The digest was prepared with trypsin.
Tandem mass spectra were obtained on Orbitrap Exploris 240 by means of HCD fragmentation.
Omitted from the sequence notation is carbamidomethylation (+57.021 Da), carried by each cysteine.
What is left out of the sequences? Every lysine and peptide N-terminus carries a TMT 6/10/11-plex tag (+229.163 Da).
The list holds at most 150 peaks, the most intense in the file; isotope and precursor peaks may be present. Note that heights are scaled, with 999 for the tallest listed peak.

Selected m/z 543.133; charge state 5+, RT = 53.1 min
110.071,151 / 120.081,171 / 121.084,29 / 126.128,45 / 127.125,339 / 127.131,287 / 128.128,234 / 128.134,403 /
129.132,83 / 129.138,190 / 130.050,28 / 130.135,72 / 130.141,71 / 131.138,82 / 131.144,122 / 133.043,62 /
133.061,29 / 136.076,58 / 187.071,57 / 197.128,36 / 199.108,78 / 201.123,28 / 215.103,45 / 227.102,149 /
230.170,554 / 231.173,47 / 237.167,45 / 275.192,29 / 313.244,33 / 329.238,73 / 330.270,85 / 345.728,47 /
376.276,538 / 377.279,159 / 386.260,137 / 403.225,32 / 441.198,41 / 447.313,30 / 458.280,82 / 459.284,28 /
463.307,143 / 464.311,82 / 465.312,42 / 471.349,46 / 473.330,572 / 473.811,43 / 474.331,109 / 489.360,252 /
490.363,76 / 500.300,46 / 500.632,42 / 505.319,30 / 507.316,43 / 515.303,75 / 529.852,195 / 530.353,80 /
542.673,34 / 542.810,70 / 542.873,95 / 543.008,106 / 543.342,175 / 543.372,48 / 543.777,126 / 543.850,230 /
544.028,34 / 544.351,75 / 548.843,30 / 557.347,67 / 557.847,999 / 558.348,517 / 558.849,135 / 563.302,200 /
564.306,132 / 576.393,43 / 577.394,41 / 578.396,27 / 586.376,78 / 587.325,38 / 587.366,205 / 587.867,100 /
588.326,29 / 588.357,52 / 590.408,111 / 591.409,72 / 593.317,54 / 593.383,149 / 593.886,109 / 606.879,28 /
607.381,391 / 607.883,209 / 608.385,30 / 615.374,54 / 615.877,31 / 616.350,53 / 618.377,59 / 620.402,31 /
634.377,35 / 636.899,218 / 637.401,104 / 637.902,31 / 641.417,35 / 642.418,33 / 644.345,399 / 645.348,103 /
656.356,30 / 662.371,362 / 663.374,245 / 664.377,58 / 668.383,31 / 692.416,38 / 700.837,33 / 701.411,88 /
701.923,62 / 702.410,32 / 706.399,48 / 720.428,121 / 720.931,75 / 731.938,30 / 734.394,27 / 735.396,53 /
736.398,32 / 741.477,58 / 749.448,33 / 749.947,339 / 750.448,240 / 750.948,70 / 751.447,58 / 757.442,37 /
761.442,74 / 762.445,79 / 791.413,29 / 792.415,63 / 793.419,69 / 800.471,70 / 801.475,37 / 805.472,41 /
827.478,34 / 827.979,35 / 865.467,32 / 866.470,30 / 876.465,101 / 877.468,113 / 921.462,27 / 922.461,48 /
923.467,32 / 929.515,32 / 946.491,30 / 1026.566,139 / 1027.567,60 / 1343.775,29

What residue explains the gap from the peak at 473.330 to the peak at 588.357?
The match is aspartate (D): gap 115.027, residue mass 115.027.

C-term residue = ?
Lysine (K).

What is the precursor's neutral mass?
That works out to 2710.629 Da: (m/z − 1.00728) × 5.

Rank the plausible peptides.
VEGEIKVPEVDIKDPK
Chance of being right: 99%
Runners-up: n/a

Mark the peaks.
  376.276 y1
  473.330 y2
  237.167 y2++
  588.357 y3
  529.852 y5++
  587.366 y6++
  636.899 y7++
  749.947 y9++
  500.300 y9+++
  329.238 b1
  458.280 b2
  515.303 b3
  644.345 b4
  557.847 b6++
  607.381 b7++
  720.428 b9++
  827.478 b11++
  692.416 y8-H2O++
  548.843 b6-H2O++
  761.442 b10-NH3++
  616.350 a4
  187.071 internal EG
  197.128 internal VP
  199.108 internal PE-CO
  215.103 internal VD
  227.102 internal PE
  441.198 internal PEVD
  471.349 internal IK
  586.376 internal DIK
  230.170 tag ion
  126.128 reporter ion
  127.125 reporter ion
  127.131 reporter ion
  128.128 reporter ion
  128.134 reporter ion
  129.132 reporter ion
  129.138 reporter ion
  130.135 reporter ion
  130.141 reporter ion
  131.138 reporter ion
  131.144 reporter ion
  231.173 tag ion M+1
  377.279 y1 M+1
  459.284 b2 M+1
  474.331 y2 M+1
  500.632 y9+++ M+1
  530.353 y5++ M+1
  558.348 b6++ M+1
  558.849 b6++ M+2
  587.867 y6++ M+1
  607.883 b7++ M+1
  608.385 b7++ M+2
  637.401 y7++ M+1
  637.902 y7++ M+2
  645.348 b4 M+1
  720.931 b9++ M+1
  750.448 y9++ M+1
  750.948 y9++ M+2
  751.447 y9++ M+3
  827.979 b11++ M+1
Probably co-isolated: LDEFGEQLSK, charge 3, m/z 541.97; its peaks: y2 463.307, y3 576.393, b3 587.325, b4 734.394, b5 791.413